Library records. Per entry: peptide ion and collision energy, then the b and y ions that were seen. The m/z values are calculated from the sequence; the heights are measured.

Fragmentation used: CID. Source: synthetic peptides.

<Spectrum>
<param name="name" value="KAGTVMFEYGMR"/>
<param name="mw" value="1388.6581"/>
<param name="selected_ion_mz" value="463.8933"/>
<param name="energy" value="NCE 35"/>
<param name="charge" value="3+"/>
<mzs>175.119 200.139 229.142 257.161 263.626 294.662 306.159 328.147 358.208 363.181 368.197 401.681 432.718 457.277 514.250 526.244 542.760 567.260 588.317 595.770 608.280 631.289 655.287 735.386 802.355 864.428</mzs>
<intensities>7.0 1.0 2.0 4.0 33.0 9.0 11.0 15.0 6.0 88.0 20.0 54.0 80.0 65.0 63.0 100.0 9.0 1.0 62.0 5.0 12.0 8.0 39.0 18.0 23.0 18.0</intensities>
<assignment>"y1" "b2" "b5^2+" "b3" "y4^2+" "b6^2+" "y2" "y5^2+" "b4" "y3" "b7^2+" "y6^2+" "b8^2+" "b5" "b9^2+" "y4" "b10^2+" "y9^2+" "b6" "y10^2+" "b11^2+" "y11^2+" "y5" "b7" "y6" "b8"</assignment>
</Spectrum>

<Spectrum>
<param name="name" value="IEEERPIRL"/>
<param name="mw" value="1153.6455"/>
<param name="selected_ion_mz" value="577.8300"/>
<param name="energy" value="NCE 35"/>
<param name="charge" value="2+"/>
<mzs>243.134 327.724 392.245 401.287 456.767 498.340 512.283 521.288 657.320 867.457</mzs>
<intensities>2.0 9.0 16.0 1.0 17.0 9.0 13.0 100.0 3.0 2.0</intensities>
<assignment>"b2" "y5^2+" "y6^2+" "y3" "y7^2+" "y4" "b8^2+" "y8^2+" "b5" "b7"</assignment>
</Spectrum>

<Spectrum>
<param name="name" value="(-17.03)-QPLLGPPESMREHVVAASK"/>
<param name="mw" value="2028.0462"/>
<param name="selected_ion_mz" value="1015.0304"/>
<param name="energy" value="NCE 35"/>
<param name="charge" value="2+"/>
<mzs>305.182 322.176 376.219 435.260 475.287 492.282 498.783 574.356 589.334 595.305 607.819 659.827 672.340 686.387 711.415 720.867 728.356 769.393 777.890 797.904 815.430 827.424 840.457 854.446 862.943 898.462 902.462 910.988 941.978 959.514 996.559 1033.502 1127.599 1189.603 1214.631 1318.646 1343.674 1440.726 1455.705 1537.779 1554.773 1594.801 1653.842 1724.879 1795.916 1882.948</mzs>
<intensities>3.0 2.0 15.0 6.0 19.0 10.0 7.0 5.0 5.0 3.0 3.0 2.0 3.0 3.0 10.0 5.0 60.0 31.0 44.0 18.0 5.0 100.0 9.0 14.0 99.0 53.0 13.0 11.0 26.0 3.0 82.0 2.0 5.0 7.0 15.0 23.0 4.0 7.0 16.0 16.0 35.0 6.0 31.0 9.0 2.0 3.0</intensities>
<assignment>"y3" "b3" "y4" "b4" "y5" "b5" "y9^2+" "y6" "b6" "b11^2+" "y11^2+" "b12^2+" "y12^2+" "b7" "y7" "y13^2+" "b13^2+" "y14^2+" "b14^2+" "y15^2+" "b8" "b15^2+" "y8" "y16^2+" "b16^2+" "b17^2+" "b9" "y17^2+" "b18^2+" "y18^2+" "y9" "b10" "y10" "b11" "y11" "b12" "y12" "y13" "b13" "y14" "b14" "y15" "b15" "b16" "b17" "b18"</assignment>
</Spectrum>

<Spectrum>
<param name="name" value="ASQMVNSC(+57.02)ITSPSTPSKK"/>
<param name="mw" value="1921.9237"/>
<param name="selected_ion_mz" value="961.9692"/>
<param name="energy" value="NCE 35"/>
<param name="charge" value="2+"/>
<mzs>287.135 362.240 418.175 459.293 517.244 560.340 603.313 631.287 646.829 647.372 703.851 718.319 744.425 753.385 818.905 831.457 878.349 882.935 888.916 926.451 932.505 991.434 1045.589 1092.481 1179.513 1205.620 1276.566 1292.651 1363.598 1406.694 1464.646 1505.763 1636.803 1648.731 1776.825</mzs>
<intensities>3.0 2.0 9.0 38.0 10.0 8.0 1.0 3.0 3.0 5.0 9.0 6.0 100.0 4.0 11.0 44.0 5.0 11.0 3.0 14.0 53.0 7.0 20.0 7.0 10.0 27.0 1.0 42.0 3.0 71.0 8.0 15.0 5.0 1.0 1.0</intensities>
<assignment>"b3" "y3" "b4" "y4" "b5" "y5" "y11^2+" "b6" "y12^2+" "y6" "y13^2+" "b7" "y7" "y14^2+" "y15^2+" "y8" "b8" "y16^2+" "b17^2+" "y17^2+" "y9" "b9" "y10" "b10" "b11" "y11" "b12" "y12" "b13" "y13" "b14" "y14" "y15" "b16" "b17"</assignment>
</Spectrum>

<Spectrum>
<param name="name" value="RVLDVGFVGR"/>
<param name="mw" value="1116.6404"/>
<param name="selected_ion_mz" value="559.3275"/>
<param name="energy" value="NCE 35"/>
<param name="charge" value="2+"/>
<mzs>175.119 369.261 478.277 484.288 535.299 583.356 634.367 640.378 749.394 787.446 862.478 886.515 943.536 961.547</mzs>
<intensities>3.0 3.0 1.0 89.0 5.0 3.0 100.0 4.0 5.0 9.0 6.0 7.0 6.0 10.0</intensities>
<assignment>"y1" "b3" "y4" "b4" "y5" "b5" "y6" "b6" "y7" "b7" "y8" "b8" "b9" "y9"</assignment>
</Spectrum>

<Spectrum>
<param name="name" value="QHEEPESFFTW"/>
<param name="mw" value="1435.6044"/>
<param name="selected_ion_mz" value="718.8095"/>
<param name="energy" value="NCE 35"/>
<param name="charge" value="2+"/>
<mzs>205.097 266.125 306.145 375.656 395.167 419.172 453.213 492.707 524.210 566.241 600.282 616.765 621.263 654.780 687.314 750.305 816.356 837.337 913.409 984.406 1042.452 1131.474 1232.522</mzs>
<intensities>8.0 1.0 46.0 2.0 3.0 2.0 17.0 6.0 12.0 25.0 17.0 100.0 3.0 5.0 30.0 12.0 2.0 11.0 18.0 43.0 3.0 58.0 45.0</intensities>
<assignment>"y1" "b2" "y2" "b6^2+" "b3" "b7^2+" "y3" "b8^2+" "b4" "b9^2+" "y4" "b10^2+" "b5" "y10^2+" "y5" "b6" "y6" "b7" "y7" "b8" "y8" "b9" "b10"</assignment>
</Spectrum>